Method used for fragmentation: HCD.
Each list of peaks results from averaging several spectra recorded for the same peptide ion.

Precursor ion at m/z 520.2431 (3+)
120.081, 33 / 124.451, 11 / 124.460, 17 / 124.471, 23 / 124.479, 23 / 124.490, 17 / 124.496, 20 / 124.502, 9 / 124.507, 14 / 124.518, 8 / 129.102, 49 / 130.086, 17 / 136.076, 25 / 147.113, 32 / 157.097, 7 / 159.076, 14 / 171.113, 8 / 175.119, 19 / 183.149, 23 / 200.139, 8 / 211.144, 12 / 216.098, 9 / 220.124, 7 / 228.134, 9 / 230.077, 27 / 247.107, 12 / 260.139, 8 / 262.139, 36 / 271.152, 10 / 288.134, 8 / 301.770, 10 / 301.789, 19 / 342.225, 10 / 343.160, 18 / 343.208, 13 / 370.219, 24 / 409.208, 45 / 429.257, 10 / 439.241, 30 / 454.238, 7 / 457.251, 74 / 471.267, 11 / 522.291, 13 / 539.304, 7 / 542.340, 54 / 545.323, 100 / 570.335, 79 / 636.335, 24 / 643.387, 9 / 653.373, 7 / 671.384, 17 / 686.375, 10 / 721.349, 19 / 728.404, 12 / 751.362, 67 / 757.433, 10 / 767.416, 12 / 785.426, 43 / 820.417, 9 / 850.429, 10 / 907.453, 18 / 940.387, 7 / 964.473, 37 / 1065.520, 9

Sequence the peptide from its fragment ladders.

Precursor m/z 520.2431 at 3+ works out to 1557.707 Da neutral mass.

y series, C-terminal end first, starting from the mass of water plus a proton (19.018):
y1 147.113: +128.095 = K
y2 262.139: +115.026 = D
y3 409.208: +147.069 = F
y4 522.291: +113.083 = L/I
y5 636.335: +114.044 = N
y6 751.362: +115.027 = D
y7 850.429: +99.067 = V
y8 907.453: +57.024 = G
y9 964.473: +57.020 = G
y10 1065.520: +101.047 = T
Step from the final y ion to the whole peptide (MH+): 493.19 = a gap, left open

Together the steps give <493.19>TGGVDNLFDK, with each open stretch written as its mass. L stands for leucine or isoleucine, which have the same mass.

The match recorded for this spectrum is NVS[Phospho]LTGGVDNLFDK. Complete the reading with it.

493.19: NVS[Phospho]L, 493.194 by calculation
Its calculated mass is 1557.708 Da, and the precursor gives 1557.707.

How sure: fairly high, 95%
Annotated peaks: 751.362: y6, 129.102: y1-H2O, 409.208: y3, 964.473: y9, 262.139: y2, 120.081: F immonium, 147.113: y1, 636.335: y5, 907.453: y8, 343.160: internal DNL, 130.086: y1-NH3, 522.291: y4, 850.429: y7, 216.098: internal TGG, 1065.520: y10